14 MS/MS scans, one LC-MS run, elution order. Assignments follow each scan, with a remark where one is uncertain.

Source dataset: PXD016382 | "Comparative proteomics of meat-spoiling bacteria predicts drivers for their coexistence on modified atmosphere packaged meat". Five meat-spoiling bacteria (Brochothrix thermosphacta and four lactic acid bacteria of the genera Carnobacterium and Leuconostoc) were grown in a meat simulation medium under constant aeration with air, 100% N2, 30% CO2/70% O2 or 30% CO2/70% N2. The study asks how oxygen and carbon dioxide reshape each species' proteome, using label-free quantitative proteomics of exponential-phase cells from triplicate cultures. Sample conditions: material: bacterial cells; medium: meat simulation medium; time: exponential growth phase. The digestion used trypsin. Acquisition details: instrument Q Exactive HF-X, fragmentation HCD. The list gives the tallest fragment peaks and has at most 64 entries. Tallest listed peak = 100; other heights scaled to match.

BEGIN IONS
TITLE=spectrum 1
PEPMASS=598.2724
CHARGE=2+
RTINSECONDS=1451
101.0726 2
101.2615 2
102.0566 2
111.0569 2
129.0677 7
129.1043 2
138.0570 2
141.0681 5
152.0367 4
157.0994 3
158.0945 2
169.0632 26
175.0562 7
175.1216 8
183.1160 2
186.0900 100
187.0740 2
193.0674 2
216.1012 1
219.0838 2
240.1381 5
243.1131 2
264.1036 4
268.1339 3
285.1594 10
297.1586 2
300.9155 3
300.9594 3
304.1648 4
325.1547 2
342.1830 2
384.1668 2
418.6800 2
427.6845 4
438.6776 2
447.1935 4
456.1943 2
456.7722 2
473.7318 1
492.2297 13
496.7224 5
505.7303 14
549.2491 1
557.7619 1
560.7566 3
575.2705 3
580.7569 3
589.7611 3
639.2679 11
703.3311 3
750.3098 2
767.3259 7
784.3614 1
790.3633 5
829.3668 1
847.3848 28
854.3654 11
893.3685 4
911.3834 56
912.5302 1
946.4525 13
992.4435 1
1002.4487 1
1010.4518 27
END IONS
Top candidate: GQVGSQM(ox)GMER, probability 0.99
Molecular formula: C45H78N16O18S2; Bond coverage: 8 of 10; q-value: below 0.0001
Marked peaks:
b2 186.0900
y8 911.3834
y8-CH4SO 847.3848
y9 1010.4518
b2-NH3 169.0632
y9++ 505.7303
y4 492.2297
y9-CH4SO 946.4525
y5 639.2679
y7 854.3654
b3 285.1594
y1 175.1216
y6 767.3259
y9-H2O++ 496.7224
y7-CH4SO 790.3633
y2 304.1648
y8-H2O 893.3685
y7++ 427.6845
y8-H2O++ 447.1935
precursor-NH3++ 589.7611
y5-CH4SO 575.2705
y6-CH4SO 703.3311
b3-NH3 268.1339
internal VG 157.0994
y10-H2O++ 560.7566
a2 158.0945
internal VG-CO 129.1043
b4-NH3 325.1547
y7-H2O++ 418.6800
y8++ 456.1943
E immonium 102.0566
Q immonium 101.0726
y6++ 384.1668
b4 342.1830
internal SQ 216.1012
y9-CH4SO++ 473.7318
y9-H2O 992.4435

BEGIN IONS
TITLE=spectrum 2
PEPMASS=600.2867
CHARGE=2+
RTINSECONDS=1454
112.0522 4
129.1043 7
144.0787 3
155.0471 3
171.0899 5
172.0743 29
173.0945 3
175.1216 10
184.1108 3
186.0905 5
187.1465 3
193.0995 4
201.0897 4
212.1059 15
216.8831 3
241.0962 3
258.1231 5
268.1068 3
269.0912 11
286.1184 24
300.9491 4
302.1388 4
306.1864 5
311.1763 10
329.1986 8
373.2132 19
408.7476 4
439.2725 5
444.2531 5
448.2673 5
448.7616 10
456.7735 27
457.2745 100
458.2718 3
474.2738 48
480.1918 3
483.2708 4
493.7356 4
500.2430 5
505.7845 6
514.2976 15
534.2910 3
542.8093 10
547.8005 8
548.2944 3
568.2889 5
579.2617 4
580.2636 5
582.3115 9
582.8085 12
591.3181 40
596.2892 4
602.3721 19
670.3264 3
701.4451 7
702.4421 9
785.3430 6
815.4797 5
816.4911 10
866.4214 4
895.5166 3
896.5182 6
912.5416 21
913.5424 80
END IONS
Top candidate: AETLDGM(ox)HPGR, probability 0.90
Molecular formula: C48H78N16O18S; Bond coverage: 6 of 10; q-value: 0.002
Marked peaks:
y1 175.1216
y3 329.1986
y7 785.3430
precursor-CH4SO++ 568.2889
y9++ 500.2430
b2 201.0897
b3 302.1388
y6 670.3264
a2 173.0945

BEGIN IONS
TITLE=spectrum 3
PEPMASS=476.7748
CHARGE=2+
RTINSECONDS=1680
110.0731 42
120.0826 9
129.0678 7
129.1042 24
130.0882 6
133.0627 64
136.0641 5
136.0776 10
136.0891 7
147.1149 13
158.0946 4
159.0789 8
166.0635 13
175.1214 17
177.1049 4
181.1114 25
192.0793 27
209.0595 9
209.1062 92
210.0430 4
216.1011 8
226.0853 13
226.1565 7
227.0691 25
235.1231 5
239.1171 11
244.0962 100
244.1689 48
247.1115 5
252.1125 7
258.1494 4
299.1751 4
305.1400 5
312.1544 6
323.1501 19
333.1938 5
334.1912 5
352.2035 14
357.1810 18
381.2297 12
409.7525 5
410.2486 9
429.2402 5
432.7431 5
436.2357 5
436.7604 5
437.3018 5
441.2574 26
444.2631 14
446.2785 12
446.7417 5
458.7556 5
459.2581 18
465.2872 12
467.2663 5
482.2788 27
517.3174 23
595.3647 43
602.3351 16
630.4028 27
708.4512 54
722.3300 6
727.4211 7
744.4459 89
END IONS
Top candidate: AHNLALASR, probability 0.99
Molecular formula: C40H69N15O12; Bond coverage: 7 of 8; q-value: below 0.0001
Marked peaks:
b2 209.1062
y7 744.4459
H immonium 110.0731
y6 630.4028
y8++ 441.2574
a2 181.1114
y5 517.3174
b3 323.1501
y1 175.1214
y4 446.2785
y7-NH3 727.4211
y3 333.1938
b4 436.2357
y8-NH3++ 432.7431
b3-H2O 305.1400
y1-NH3 158.0946
internal NLA 299.1751

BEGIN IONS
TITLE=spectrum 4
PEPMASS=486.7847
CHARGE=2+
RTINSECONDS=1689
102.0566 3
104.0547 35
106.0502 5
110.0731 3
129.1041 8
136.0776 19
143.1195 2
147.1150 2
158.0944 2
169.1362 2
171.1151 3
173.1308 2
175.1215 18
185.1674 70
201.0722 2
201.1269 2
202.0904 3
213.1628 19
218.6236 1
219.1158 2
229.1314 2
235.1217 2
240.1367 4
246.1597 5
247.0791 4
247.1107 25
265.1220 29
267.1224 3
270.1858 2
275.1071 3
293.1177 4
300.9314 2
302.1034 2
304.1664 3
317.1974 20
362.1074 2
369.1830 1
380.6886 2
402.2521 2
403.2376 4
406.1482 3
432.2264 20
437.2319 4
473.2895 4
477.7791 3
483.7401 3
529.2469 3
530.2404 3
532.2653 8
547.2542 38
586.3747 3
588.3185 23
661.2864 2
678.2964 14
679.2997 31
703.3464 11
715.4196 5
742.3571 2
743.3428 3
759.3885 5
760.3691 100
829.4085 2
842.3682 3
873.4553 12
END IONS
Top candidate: EKELALNR, probability 0.90
Molecular formula: C41H73N13O14; Bond coverage: 5 of 7; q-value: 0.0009
Marked peaks:
y1 175.1215
y6 715.4196
b2-H2O 240.1367
y4 473.2895
a1 102.0566
precursor-H2O++ 477.7791
y5 586.3747
y1-NH3 158.0944
y3 402.2521
b3-H2O 369.1830
Further peaks fit a co-eluting peptide: EYMDDAAR (2+, m/z 485.71): y2 246.1597, b2 293.1177, y3 317.1974, y4 432.2264, y5 547.2542, y6 678.2964

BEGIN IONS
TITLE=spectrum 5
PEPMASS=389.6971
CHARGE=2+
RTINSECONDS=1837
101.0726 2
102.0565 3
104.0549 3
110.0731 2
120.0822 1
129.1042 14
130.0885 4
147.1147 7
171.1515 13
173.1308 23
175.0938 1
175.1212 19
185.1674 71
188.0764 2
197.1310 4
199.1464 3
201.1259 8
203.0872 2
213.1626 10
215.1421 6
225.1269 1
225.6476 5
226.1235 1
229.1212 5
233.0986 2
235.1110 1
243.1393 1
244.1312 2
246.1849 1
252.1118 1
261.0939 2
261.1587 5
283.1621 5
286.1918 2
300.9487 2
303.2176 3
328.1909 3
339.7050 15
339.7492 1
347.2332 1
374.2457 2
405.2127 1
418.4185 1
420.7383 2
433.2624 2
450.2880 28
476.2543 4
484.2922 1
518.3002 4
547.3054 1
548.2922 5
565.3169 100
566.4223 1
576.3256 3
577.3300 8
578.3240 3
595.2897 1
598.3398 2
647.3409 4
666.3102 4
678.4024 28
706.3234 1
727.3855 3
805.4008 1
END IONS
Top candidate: MENGTVK, probability 0.90
Molecular formula: C31H55N9O12S; Bond coverage: 5 of 6; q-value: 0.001
Marked peaks:
y1-H2O 129.1042
y1 147.1147
y1-NH3 130.0885
y5 518.3002
y6 647.3409
M immonium 104.0549
E immonium 102.0565
a2 233.0986
b2 261.0939
y3 347.2332
y2 246.1849

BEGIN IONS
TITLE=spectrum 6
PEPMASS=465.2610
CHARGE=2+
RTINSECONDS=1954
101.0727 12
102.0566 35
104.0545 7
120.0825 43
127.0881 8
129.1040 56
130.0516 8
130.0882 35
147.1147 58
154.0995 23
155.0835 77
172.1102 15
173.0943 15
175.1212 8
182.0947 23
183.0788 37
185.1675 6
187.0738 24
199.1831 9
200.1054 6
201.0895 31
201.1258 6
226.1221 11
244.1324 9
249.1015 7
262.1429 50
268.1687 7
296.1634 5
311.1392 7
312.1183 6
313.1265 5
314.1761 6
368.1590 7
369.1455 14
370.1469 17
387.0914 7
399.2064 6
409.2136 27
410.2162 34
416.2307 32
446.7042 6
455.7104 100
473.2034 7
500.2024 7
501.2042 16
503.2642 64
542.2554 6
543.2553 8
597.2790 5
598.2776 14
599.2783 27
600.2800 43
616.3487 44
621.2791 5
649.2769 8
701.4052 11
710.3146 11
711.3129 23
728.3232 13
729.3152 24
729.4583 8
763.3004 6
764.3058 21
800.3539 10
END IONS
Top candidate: EAIISPGSR, probability 0.99
Molecular formula: C39H68N12O14; Bond coverage: 5 of 8; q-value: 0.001
Marked peaks:
y5 503.2642
y6 616.3487
b2-H2O 183.0788
a1 102.0566
y4 416.2307
b2 201.0895
a2 173.0943
y1 175.1212
b3 314.1761
y4-NH3++ 200.1054
y4-NH3 399.2064
b3-H2O 296.1634

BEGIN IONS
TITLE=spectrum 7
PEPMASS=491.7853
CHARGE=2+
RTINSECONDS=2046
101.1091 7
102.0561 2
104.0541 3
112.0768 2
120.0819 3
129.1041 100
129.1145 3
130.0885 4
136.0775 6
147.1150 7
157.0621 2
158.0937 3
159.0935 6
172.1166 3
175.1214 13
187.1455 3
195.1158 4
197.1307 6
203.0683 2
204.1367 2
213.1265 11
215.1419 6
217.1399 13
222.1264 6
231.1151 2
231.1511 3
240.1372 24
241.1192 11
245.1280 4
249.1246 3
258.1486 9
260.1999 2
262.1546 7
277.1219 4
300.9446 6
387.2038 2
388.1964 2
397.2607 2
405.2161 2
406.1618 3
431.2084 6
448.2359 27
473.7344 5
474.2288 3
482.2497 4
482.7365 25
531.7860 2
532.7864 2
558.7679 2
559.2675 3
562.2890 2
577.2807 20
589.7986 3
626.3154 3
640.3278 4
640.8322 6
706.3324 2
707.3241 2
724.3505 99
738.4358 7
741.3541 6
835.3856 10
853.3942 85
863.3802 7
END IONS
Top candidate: MINVQHLK, probability 0.90
Molecular formula: C43H75N13O11S; Bond coverage: 4 of 7; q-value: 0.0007
Marked peaks:
y1-H2O 129.1041
a2 217.1399
K immonium 101.1091
y6 738.4358
y1 147.1150
y1-NH3 130.0885
M immonium 104.0541
y3 397.2607
y2 260.1999
Further peaks fit a co-eluting peptide: KEFEWSR (2+, m/z 491.25): y1 175.1214, b2 258.1486, y2 262.1546, b3 405.2161, y3 448.2359, y4 577.2807, y5 724.3505, y6 853.3942

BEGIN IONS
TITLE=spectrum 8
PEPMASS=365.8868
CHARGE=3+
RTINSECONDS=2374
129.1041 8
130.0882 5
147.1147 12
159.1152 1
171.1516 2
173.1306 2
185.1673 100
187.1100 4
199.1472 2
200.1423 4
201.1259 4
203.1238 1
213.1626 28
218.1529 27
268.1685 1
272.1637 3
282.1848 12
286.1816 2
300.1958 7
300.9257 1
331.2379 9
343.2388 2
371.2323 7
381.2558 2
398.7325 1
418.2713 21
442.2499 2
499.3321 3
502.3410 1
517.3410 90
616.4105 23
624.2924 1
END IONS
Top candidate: LVSHNWVLK, probability 0.90
Molecular formula: C52H82N14O12; Bond coverage: 3 of 8; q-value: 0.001
Marked peaks:
a2 185.1673
b2 213.1626
b3-H2O 282.1848
y1 147.1147
y1-H2O 129.1041
b3 300.1958
y1-NH3 130.0882
internal VS 187.1100
y7++ 442.2499
y6++ 398.7325
internal VS-CO 159.1152

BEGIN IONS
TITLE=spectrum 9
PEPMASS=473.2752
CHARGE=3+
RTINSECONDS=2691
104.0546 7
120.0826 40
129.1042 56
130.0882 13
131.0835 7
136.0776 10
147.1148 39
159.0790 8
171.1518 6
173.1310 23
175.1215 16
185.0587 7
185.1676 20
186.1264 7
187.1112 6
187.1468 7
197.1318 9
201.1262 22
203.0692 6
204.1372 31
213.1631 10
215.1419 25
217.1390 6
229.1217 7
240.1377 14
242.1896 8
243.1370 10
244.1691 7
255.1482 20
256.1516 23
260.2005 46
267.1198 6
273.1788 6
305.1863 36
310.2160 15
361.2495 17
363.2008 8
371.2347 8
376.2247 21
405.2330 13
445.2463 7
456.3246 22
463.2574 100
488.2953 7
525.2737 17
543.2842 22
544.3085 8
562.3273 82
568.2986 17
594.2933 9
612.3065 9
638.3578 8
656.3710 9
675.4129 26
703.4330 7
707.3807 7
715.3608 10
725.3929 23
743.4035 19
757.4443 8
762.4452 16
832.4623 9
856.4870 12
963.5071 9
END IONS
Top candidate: EKGIDISLVSATGK, probability 0.99
Molecular formula: C61H108N16O22; Bond coverage: 9 of 13; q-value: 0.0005
Marked peaks:
y5 463.2574
y6 562.3273
y1-H2O 129.1042
y1 147.1148
y3 305.1863
y2 204.1372
y7 675.4129
internal IS-CO 173.1310
b7-H2O 725.3929
internal IS 201.1262
b5 543.2842
y4 376.2247
internal LV-CO 185.1676
b7 743.4035
b5-H2O 525.2737
y8 762.4452
b2-H2O 240.1377
y1-NH3 130.0882
b8 856.4870
internal LV 213.1631
b6 656.3710
internal LVSA 371.2347
internal SA 159.0790
b7-H2O++ 363.2008
b6-H2O 638.3578
y5-H2O 445.2463
internal SA-CO 131.0835
y2-H2O 186.1264
internal ID 229.1217
y2-NH3 187.1112

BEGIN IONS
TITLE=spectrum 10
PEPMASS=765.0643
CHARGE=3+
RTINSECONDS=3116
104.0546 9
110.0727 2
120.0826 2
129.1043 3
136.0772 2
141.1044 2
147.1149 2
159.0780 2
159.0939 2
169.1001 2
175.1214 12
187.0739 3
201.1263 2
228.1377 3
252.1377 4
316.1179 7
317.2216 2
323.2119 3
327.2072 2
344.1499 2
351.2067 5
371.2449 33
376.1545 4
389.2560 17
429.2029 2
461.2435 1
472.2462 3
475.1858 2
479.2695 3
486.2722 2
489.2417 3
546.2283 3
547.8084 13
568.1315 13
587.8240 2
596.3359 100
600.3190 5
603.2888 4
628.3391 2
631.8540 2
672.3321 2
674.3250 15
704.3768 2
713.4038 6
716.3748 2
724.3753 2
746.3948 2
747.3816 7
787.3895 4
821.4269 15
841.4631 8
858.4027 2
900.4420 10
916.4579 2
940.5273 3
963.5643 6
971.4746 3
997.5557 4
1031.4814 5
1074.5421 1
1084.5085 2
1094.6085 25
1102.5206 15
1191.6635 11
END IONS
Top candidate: DAEIKDDLMAPPGVQINDPVR, probability 0.99
Molecular formula: C98H161N27O34S; Bond coverage: 16 of 20; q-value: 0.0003
Marked peaks:
y11++ 596.3359
y3 371.2449
y10 1094.6085
b10 1102.5206
y10++ 547.8084
y1 175.1214
y11 1191.6635
b8 900.4420
M immonium 104.0546
y7 841.4631
b3 316.1179
y6 713.4038
b9 1031.4814
y5 600.3190
internal PPGV 351.2067
internal PPG 252.1377
y9 997.5557
internal VQ 228.1377
internal PPGVQ 479.2695
b2 187.0739
y8 940.5273
internal IKDD 472.2462
b4 429.2029
internal AP-CO 141.1044
y12++ 631.8540
b6 672.3321
b10-H2O 1084.5085
internal AP 169.1001
a2 159.0780
internal DDL 344.1499
y11-NH3++ 587.8240
y4 486.2722

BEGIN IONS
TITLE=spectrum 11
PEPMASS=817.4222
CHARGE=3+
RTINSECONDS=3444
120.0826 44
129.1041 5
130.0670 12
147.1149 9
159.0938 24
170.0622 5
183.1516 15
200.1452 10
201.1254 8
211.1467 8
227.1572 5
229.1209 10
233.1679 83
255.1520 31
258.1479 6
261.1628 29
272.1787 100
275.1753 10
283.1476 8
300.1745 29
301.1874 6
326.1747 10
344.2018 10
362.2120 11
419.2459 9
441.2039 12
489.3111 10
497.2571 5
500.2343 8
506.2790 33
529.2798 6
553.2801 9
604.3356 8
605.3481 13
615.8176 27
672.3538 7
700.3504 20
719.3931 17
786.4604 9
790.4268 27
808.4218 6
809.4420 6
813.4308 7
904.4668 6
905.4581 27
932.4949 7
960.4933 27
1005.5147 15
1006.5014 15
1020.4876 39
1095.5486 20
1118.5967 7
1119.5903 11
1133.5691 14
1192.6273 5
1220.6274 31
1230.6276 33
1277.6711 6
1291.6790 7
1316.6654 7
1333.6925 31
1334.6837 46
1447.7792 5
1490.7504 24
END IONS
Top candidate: FITVTNHFPYPLDDANVSFPR, probability 0.50 or FLTVTNHFPYPLDDANVSFPR, probability 0.50
Mass alone cannot separate the I and L versions.
Marked peaks under the best match:
y2 272.1787
a2 233.1679
F immonium 120.0826
y9 1020.4876
y4 506.2790
y11 1230.6276
b10 1220.6274
b2 261.1628
y8 905.4581
y11++ 615.8176
y7 790.4268
y13 1490.7504
y19++ 1095.5486
y6 719.3931
internal PL-CO 183.1516
y10 1133.5691
y5 605.3481
internal PLDD 441.2039
b3 362.2120
internal PLD 326.1747
b3-H2O 344.2018
internal LD 229.1209
y3 419.2459
internal TV 201.1254
internal TNHF 500.2343
internal PL 211.1467
b7 813.4308
b9++ 529.2798
a10 1192.6273
Further peaks fit a co-eluting peptide: WLGGTLTNWDTIQK (2+, m/z 816.94): y1 147.1149, y2 275.1753, b2 300.1745, y4 489.3111, y5 604.3356, y7 904.4668, y8 1005.5147, y9 1118.5967, y12 1333.6925

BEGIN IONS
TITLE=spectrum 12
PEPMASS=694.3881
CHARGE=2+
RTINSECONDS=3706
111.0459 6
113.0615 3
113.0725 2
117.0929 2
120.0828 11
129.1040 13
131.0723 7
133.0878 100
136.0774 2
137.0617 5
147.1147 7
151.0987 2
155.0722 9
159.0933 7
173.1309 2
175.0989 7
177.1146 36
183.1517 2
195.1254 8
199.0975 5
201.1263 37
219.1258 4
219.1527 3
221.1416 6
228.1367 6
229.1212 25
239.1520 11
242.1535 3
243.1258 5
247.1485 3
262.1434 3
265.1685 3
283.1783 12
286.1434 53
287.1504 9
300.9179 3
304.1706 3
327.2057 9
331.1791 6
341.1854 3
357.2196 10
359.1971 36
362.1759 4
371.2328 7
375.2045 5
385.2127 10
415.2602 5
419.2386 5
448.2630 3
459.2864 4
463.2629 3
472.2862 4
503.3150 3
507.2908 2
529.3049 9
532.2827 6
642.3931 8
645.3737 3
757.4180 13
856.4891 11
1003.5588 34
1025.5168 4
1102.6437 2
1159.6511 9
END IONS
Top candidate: DLGVFVDIGLPDK, probability 0.99
Molecular formula: C64H102N14O20; Bond coverage: 11 of 12; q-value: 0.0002
Marked peaks:
b3 286.1434
a2 201.1263
y3 359.1971
y9 1003.5588
b2 229.1212
y1-H2O 129.1040
y7 757.4180
F immonium 120.0828
y8 856.4891
b4 385.2127
a4 357.2196
y5 529.3049
y11 1159.6511
y6 642.3931
y1 147.1147
b5 532.2827
y4 472.2862
internal FVD 362.1759
y3-H2O 341.1854
internal VF-CO 219.1527
y2 262.1434
internal VF 247.1485
internal GVF 304.1706

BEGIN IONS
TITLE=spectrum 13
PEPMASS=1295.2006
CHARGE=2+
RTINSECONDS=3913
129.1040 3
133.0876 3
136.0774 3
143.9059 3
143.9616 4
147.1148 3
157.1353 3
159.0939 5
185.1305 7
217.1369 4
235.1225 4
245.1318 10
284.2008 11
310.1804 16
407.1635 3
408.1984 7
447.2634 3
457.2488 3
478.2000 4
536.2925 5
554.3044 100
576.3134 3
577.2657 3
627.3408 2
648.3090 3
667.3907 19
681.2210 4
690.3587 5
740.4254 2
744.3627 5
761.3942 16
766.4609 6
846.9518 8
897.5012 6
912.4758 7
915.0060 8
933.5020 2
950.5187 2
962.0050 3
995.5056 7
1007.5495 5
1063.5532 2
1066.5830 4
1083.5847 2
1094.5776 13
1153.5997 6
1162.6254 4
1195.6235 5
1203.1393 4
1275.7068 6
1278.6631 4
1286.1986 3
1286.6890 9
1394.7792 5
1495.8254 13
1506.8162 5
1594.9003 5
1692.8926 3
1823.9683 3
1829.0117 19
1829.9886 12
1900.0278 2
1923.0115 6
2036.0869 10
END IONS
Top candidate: AIVYENAPHVTTPLWMVLPFYK, probability 0.99
Molecular formula: C126H185N27O30S; Bond coverage: 17 of 21; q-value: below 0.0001
Marked peaks:
y4 554.3044
y5 667.3907
y15 1829.0117
b7 761.3942
y2 310.1804
b10 1094.5776
y12 1495.8254
b3 284.2008
b18 2036.0869
internal PF 245.1318
precursor-NH3++ 1286.6890
b15++ 846.9518
y15++ 915.0060
internal PFY 408.1984
b16++ 912.4758
b2 185.1305
b9 995.5056
y19++ 1153.5997
b17 1923.0115
y7 897.5012
y6 766.4609
W immonium 159.0939
y11 1394.7792
b11 1195.6235
b14 1506.8162
y4-H2O 536.2925
y13 1594.9003
b7-NH3 744.3627
y17++ 1007.5495
b6 690.3587
internal PH 235.1225
y20++ 1203.1393
a10 1066.5830
internal PF-CO 217.1369
internal YENA 478.2000
b12-H2O 1278.6631
precursor-H2O++ 1286.1986
internal YEN 407.1635
b15 1692.8926
a2 157.1353
y3 457.2488
y1 147.1148
b17++ 962.0050
b5 576.3134
Y immonium 136.0774
y1-H2O 129.1040
b4 447.2634
internal PLWMVL 740.4254
y8 1083.5847
y18-NH3++ 1063.5532
internal PLWMV 627.3408
y16++ 950.5187
y16 1900.0278

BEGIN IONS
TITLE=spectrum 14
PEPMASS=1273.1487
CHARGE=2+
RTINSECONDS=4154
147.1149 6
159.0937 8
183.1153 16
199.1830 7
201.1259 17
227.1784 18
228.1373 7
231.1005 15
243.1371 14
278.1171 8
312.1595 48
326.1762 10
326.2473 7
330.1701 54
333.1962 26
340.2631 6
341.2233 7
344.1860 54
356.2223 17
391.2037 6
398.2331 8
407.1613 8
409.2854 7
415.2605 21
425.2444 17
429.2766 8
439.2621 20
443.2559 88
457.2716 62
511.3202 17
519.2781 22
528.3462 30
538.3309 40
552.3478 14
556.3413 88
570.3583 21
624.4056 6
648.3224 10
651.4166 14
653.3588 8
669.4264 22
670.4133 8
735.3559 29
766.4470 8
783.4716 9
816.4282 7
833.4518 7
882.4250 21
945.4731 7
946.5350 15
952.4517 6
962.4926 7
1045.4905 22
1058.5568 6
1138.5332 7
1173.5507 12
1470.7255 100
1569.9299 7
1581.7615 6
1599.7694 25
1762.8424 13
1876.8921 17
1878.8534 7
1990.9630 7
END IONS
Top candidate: VTELLINYEPSLQYFSEWWK, probability 0.99
Molecular formula: C123H173N25O34; Bond coverage: 16 of 19; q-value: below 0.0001
Marked peaks:
y11 1470.7255
b5 556.3413
b4 443.2559
internal TELL 457.2716
internal TEL 344.1860
b3 330.1701
b3-H2O 312.1595
b5-H2O 538.3309
a5 528.3462
y5 735.3559
y2 333.1962
y12 1599.7694
b6 669.4264
y7 1045.4905
y3 519.2781
y6 882.4250
a4 415.2605
internal LL 227.1784
b2 201.1259
internal ELL 356.2223
y14 1876.8921
b4-H2O 425.2444
b2-H2O 183.1153
b8 946.5350
internal TE 231.1005
b6-H2O 651.4166
internal EL 243.1371
y13 1762.8424
y8 1173.5507
internal TEL-H2O 326.1762
y4 648.3224
b7 783.4716
W immonium 159.0937
b7-NH3 766.4470
internal NY 278.1171
internal NYE 407.1613
internal LIN 341.2233
internal IN 228.1373
internal LL-CO 199.1830
internal INY 391.2037
y1 147.1149
y12-H2O 1581.7615
b9-NH3 1058.5568
internal LLI 340.2631